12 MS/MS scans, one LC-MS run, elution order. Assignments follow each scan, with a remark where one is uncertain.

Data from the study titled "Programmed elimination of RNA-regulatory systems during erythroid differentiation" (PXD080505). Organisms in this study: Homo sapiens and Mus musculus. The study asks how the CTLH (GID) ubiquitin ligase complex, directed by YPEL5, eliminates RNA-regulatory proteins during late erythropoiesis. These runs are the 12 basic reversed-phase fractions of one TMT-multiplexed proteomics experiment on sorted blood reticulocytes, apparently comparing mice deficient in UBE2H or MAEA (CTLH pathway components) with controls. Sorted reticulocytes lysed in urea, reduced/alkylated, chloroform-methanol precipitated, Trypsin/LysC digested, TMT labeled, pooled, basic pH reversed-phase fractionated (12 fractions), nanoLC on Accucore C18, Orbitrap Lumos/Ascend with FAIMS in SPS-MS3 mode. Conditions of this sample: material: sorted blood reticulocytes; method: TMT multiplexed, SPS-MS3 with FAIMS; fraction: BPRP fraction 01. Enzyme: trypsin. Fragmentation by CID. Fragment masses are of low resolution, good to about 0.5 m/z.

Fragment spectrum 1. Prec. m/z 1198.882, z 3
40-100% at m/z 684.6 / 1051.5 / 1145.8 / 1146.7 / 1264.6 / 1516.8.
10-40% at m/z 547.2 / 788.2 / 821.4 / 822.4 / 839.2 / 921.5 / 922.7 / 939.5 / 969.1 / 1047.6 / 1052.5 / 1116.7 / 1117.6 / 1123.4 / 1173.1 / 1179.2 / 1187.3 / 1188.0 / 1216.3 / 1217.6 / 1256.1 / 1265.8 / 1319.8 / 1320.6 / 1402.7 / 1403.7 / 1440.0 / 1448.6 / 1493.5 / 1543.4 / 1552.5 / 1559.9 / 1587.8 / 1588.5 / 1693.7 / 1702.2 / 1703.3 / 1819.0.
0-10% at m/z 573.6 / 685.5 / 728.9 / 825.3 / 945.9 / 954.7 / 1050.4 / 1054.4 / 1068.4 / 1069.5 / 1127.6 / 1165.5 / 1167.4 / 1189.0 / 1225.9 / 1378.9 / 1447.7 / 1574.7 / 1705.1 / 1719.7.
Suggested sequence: QTPERPTEEPGPQEEEGETAGEAPQVHHAATER [90%]
Bonds covered: 12 of 32
Marked peaks: 547.2 (y5), 684.6 (y6), 821.4 (y7), 1145.8 (y10), 573.6 (y10++), 1402.7 (y13), 1574.7 (y15), 788.2 (y15++), 945.9 (y18++), 1187.3 (y22++), 939.5 (b8), 1068.4 (b9), 1165.5 (b10), 1447.7 (b13), 1225.9 (b23++), 1127.6 (y10-H2O), 921.5 (b8-H2O), 1050.4 (b9-H2O), 1051.5 (b9-NH3), 1378.9 (b26-H2O++), 1116.7 (b21-H2O++ or y31-H2O+++), 1319.8 (y25-H2O++ or b12), 685.5 (y6 isotope), 1052.5 (b9-NH3 isotope), 1146.7 (y10 isotope)

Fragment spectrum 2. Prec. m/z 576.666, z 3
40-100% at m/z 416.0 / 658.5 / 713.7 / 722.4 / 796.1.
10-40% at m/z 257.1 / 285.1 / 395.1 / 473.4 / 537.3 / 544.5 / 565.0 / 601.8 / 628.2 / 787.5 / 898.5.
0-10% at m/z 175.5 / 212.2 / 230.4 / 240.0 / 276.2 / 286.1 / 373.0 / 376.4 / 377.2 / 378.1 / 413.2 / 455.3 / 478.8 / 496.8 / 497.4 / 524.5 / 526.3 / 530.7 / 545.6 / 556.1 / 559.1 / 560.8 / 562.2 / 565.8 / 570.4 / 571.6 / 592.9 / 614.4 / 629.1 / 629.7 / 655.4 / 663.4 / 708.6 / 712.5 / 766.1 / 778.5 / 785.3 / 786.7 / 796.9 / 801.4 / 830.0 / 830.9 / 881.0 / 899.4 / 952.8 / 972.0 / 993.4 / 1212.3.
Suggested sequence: HFQLEQDK(+229.16)PK(+229.16) [99%]
Bonds covered: 8 of 9
Marked peaks: 376.4 (y1), 473.4 (y2), 416.0 (y3++), 537.3 (y5++), 601.8 (y6++), 658.5 (y7++), 722.4 (y8++), 796.1 (y9++), 285.1 (b2), 526.3 (b4), 655.4 (b5), 898.5 (b7), 628.2 (b8++), 713.7 (y8-H2O++), 395.1 (b3-H2O), 257.1 (a2), 377.2 (y1 isotope), 899.4 (b7 isotope)

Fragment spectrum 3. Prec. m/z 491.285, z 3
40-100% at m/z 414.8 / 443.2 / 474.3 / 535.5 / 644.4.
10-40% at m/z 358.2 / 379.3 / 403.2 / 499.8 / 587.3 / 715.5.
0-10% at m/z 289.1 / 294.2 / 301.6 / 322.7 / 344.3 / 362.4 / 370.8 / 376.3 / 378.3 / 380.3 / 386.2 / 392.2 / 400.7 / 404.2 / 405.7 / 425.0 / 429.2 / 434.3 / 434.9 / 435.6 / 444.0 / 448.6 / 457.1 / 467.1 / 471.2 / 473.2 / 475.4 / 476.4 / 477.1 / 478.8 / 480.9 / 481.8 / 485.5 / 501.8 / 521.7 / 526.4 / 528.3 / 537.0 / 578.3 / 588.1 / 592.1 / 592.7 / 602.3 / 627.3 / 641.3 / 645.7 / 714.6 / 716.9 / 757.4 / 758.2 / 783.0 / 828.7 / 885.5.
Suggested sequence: K(+229.16)DEILGIANNR [90%]
Bonds covered: 7 of 10
Marked peaks: 289.1 (y2), 403.2 (y3), 474.3 (y4), 587.3 (y5), 294.2 (y5++), 644.4 (y6), 322.7 (y6++), 757.4 (y7), 379.3 (y7++), 602.3 (b3), 715.5 (b4), 358.2 (b4++), 414.8 (b5++), 885.5 (b6), 443.2 (b6++), 499.8 (b7++), 535.5 (b8++), 386.2 (y3-NH3), 434.3 (b6-H2O++), 404.2 (y3 isotope), 475.4 (y4 isotope), 588.1 (y5 isotope), 758.2 (y7 isotope)

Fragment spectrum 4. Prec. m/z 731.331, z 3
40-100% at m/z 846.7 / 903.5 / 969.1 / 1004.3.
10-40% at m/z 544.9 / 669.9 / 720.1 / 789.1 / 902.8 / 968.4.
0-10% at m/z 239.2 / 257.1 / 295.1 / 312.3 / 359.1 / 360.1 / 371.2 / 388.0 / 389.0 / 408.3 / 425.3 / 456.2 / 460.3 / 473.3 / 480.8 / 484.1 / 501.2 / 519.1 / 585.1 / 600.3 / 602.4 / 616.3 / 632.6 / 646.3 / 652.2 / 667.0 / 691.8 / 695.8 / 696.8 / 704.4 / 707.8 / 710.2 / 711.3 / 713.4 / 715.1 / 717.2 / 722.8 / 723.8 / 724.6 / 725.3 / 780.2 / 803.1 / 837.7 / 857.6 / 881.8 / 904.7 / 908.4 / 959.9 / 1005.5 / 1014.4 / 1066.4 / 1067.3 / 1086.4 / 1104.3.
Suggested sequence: ANAMLDEDEDERVDETALR [99%]
Bonds covered: 10 of 18
Marked peaks: 295.1 (y5++), 704.4 (y6), 544.9 (y9++), 667.0 (y11++), 724.6 (y12++), 789.1 (y13++), 846.7 (y14++), 902.8 (y15++), 968.4 (y16++), 1004.3 (y17++), 669.9 (y17+++), 257.1 (b3), 388.0 (b4), 501.2 (b5), 616.3 (b6), 371.2 (b4-NH3), 484.1 (b5-NH3), 389.0 (b4 isotope)

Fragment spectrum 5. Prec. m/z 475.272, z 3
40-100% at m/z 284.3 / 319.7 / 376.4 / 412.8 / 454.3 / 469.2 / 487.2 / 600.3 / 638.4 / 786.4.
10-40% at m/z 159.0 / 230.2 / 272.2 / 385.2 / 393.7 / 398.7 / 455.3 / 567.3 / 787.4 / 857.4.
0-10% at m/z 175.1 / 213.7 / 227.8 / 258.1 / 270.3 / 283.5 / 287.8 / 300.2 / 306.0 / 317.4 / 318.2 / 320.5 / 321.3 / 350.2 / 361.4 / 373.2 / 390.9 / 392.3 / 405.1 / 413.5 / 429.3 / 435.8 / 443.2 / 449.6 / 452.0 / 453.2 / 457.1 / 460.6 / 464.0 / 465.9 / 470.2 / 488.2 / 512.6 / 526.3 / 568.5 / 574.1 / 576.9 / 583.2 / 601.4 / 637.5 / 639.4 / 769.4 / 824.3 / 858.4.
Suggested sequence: (+229.16)-SHLAWINTPR [99%]
Bonds covered: 8 of 9; Peptide ends: one end was not made by the enzyme
Marked peaks: 175.1 (y1), 272.2 (y2), 373.2 (y3), 487.2 (y4), 600.3 (y5), 786.4 (y6), 393.7 (y6++), 857.4 (y7), 429.3 (y7++), 454.3 (b2), 567.3 (b3), 284.3 (b3++), 638.4 (b4), 319.7 (b4++), 412.8 (b5++), 526.3 (b7++), 576.9 (b8++), 159.0 (imm(W)), 488.2 (y4 isotope), 568.5 (b3 isotope), 601.4 (y5 isotope), 639.4 (b4 isotope), 787.4 (y6 isotope), 858.4 (y7 isotope)

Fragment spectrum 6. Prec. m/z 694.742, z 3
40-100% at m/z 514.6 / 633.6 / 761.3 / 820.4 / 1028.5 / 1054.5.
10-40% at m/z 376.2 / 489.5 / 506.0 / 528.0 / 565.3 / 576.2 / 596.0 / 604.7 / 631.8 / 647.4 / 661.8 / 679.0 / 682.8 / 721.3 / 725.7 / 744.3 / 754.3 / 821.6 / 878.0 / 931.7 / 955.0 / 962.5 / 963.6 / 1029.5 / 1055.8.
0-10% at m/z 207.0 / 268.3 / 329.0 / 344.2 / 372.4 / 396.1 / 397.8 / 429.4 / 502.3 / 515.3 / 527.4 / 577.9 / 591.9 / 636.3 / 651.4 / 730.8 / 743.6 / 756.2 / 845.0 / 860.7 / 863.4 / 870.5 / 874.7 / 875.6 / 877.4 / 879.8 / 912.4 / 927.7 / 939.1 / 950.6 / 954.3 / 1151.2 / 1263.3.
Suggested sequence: (+229.16)-VYQTVPHPGIQGSLK(+229.16) [99%]
Bonds covered: 11 of 14; Peptide ends: one end was not made by the enzyme
Marked peaks: 376.2 (y1), 489.5 (y2), 633.6 (y4), 761.3 (y5), 874.7 (y6), 931.7 (y7), 1028.5 (y8), 514.6 (y8++), 631.8 (y10++), 877.4 (y14++), 329.0 (b1), 721.3 (b4), 820.4 (b5), 1054.5 (b7), 528.0 (b7++), 604.7 (b9++), 661.8 (b10++), 725.7 (b11++), 754.3 (b12++), 744.3 (y5-NH3), 845.0 (b14-H2O++), 576.2 (y3 or b8++), 875.6 (y6 isotope), 1029.5 (y8 isotope)

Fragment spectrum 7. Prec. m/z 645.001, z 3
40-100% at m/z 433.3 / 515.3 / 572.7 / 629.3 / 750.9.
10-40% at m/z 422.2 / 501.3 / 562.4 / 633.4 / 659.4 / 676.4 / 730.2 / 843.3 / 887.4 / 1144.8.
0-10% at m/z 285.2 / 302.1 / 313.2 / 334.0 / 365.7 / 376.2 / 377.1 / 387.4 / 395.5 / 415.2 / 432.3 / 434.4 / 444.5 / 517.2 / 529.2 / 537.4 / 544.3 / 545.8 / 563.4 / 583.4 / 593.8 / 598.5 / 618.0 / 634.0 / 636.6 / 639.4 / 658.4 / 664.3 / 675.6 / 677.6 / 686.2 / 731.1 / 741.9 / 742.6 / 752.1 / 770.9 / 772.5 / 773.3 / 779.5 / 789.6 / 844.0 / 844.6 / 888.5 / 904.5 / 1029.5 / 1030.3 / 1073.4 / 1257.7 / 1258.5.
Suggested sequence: (+229.16)-D(-18.01)GQAM(+15.99)LWDLNEGK(+229.16) [85%]
Bonds covered: 8 of 12
Marked peaks: 376.2 (y1), 433.3 (y2), 562.4 (y3), 676.4 (y4), 904.5 (y6), 583.4 (b4), 843.3 (b6), 422.2 (b6++), 1029.5 (b7), 515.3 (b7++), 572.7 (b8++), 1257.7 (b9), 629.3 (b9++), 750.9 (b11++), 779.5 (b12++), 544.3 (y3-H2O), 658.4 (y4-H2O), 659.4 (y4-NH3), 772.5 (y5-NH3), 741.9 (b11-H2O++), 377.1 (y1 isotope), 434.4 (y2 isotope), 563.4 (y3 isotope), 677.6 (y4 isotope), 773.3 (y5-NH3 isotope), 1030.3 (b7 isotope), 1258.5 (b9 isotope)

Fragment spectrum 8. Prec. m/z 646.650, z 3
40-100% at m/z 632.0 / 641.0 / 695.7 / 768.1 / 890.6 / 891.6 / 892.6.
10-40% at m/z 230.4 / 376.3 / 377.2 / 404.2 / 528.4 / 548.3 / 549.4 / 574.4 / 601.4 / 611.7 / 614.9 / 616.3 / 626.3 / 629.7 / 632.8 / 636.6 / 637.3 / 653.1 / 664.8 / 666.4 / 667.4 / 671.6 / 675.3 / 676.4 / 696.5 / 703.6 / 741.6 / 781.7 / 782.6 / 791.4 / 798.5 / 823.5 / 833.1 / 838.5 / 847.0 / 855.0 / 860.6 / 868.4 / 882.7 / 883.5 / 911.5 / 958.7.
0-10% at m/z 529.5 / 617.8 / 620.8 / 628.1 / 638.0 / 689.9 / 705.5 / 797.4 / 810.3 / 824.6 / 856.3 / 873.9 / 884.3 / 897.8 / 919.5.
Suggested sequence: (+229.16)-NIAFFSTNC(+57.02)VEGTAR with a sodium ion in place of a proton (+21.982 Da) (unlocalised) [30%]
Marked peaks: 404.2 (y4), 632.0 (y11++), 741.6 (y13++), 528.4 (b3), 675.3 (b4), 768.1 (b11++), 847.0 (b13++), 882.7 (b14++), 637.3 (y6-NH3), 891.6 (b6-H2O), 641.0 (prec-H2O+++), 892.6 (b6-H2O isotope)

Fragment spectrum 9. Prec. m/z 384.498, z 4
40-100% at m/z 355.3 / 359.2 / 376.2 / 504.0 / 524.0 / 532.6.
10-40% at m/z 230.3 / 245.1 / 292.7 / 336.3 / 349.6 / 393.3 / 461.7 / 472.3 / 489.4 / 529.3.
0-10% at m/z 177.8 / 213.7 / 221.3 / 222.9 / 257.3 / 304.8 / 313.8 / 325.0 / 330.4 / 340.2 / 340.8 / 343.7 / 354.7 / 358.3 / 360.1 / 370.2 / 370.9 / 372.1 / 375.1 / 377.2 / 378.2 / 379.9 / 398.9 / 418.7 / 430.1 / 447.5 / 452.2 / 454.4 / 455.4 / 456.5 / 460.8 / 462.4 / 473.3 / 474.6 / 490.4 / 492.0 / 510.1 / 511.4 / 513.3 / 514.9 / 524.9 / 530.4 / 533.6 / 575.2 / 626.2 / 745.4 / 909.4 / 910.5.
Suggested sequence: (+229.16)-ELGIT(-18.01)ALHIK(+229.16) [80%]
Marked peaks: 376.2 (y1), 489.4 (y2), 245.1 (y2++), 447.5 (y6++), 504.0 (y7++), 336.3 (y7+++), 532.6 (y8++), 355.3 (y8+++), 393.3 (y9+++), 359.2 (b1), 472.3 (b2), 529.3 (b3), 524.0 (b8++), 358.3 (y1-H2O), 360.1 (b1 isotope), 377.2 (y1 isotope), 473.3 (b2 isotope), 490.4 (y2 isotope), 530.4 (b3 isotope)

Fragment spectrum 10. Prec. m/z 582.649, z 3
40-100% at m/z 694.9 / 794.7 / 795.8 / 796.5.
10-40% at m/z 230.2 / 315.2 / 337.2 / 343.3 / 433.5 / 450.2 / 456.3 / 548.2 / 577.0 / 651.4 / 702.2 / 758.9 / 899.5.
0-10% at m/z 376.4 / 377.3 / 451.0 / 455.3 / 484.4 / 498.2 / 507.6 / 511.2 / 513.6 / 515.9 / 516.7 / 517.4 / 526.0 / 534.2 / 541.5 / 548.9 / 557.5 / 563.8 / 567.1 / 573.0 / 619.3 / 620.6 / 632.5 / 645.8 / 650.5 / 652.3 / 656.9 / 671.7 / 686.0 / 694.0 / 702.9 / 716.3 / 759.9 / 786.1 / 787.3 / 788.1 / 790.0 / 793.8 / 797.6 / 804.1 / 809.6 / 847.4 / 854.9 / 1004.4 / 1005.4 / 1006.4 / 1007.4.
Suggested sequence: (+229.16)-IIEMMPEFQK(+229.16) with a sodium ion in place of a proton (+21.982 Da) (unlocalised) [90%]
Marked peaks: 376.4 (y1), 651.4 (y3), 899.5 (y5), 450.2 (y5++), 515.9 (y6++), 645.8 (y8++), 702.2 (y9++), 343.3 (b1), 456.3 (b2), 716.3 (b4), 847.4 (b5), 548.2 (b7++), 686.0 (b9++), 315.2 (a1), 557.5 (a3), 577.0 (prec-H2O+++), 377.3 (y1 isotope), 652.3 (y3 isotope)

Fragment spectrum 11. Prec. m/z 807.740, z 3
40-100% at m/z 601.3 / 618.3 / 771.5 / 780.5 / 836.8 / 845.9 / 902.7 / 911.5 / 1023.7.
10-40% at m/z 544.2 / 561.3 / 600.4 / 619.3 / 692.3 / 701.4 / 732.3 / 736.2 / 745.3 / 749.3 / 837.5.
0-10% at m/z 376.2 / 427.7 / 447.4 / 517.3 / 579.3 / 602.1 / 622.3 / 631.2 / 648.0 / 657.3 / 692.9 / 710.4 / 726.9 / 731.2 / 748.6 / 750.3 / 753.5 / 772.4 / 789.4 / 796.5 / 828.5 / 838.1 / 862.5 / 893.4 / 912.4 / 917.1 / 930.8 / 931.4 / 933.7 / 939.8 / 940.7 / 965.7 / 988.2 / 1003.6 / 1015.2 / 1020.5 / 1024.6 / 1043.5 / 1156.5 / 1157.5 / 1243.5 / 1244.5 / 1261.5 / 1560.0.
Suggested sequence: (+229.16)-YFD(-18.01)SFGDLSSASAIMGNAK(+229.16) [30%] or (+229.16)-YFDS(-18.01)FGDLSSASAIMGNAK(+229.16) [30%] or (+229.16)-YFDSFGD(-18.01)LSSASAIMGNAK(+229.16) [25%]
Positional isomers that this scan does not fully resolve.
Marked peaks (best match): 376.2 (y1), 447.4 (y2), 561.3 (y3), 618.3 (y4), 749.3 (y5), 862.5 (y6), 1020.5 (y8), 1043.5 (b7), 1156.5 (b8), 1243.5 (b9), 622.3 (b9++), 701.4 (b11++), 745.3 (b12++), 780.5 (b13++), 836.8 (b14++), 902.7 (b15++), 931.4 (b16++), 1023.7 (b18++), 544.2 (y3-NH3), 600.4 (y4-H2O), 601.3 (y4-NH3), 732.3 (y5-NH3), 692.3 (b11-H2O++), 771.5 (b13-H2O++), 736.2 (b12-H2O++ or b12-NH3++), 619.3 (y4 isotope), 750.3 (y5 isotope)

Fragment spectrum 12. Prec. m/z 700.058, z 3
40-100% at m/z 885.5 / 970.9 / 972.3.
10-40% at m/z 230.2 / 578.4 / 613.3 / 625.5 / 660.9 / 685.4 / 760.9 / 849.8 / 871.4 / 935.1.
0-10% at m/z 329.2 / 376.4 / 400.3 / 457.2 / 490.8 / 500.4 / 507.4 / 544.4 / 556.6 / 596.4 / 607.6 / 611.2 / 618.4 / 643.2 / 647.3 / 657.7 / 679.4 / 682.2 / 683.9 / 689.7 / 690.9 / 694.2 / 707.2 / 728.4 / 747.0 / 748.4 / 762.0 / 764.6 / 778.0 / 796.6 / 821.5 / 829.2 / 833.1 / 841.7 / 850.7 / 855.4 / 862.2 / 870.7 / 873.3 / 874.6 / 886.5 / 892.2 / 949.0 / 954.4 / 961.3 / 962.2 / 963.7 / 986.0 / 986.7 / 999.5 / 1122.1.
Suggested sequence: (+229.16)-VAGSVTELIQAAEAMK(+229.16) and a sodium ion in place of a proton (+21.982 Da), position not fixed by the fragments [90%]
Marked peaks: 376.4 (y1), 507.4 (y2), 578.4 (y3), 871.4 (y6), 999.5 (y7), 613.3 (y9++), 728.4 (y11++), 778.0 (y12++), 821.5 (y13++), 849.8 (y14++), 885.5 (y15++), 329.2 (b1), 400.3 (b2), 457.2 (b3), 544.4 (b4), 643.2 (b5), 873.3 (b7), 986.7 (b8), 685.4 (b12++), 760.9 (b13++), 625.5 (b5-H2O), 855.4 (b7-H2O)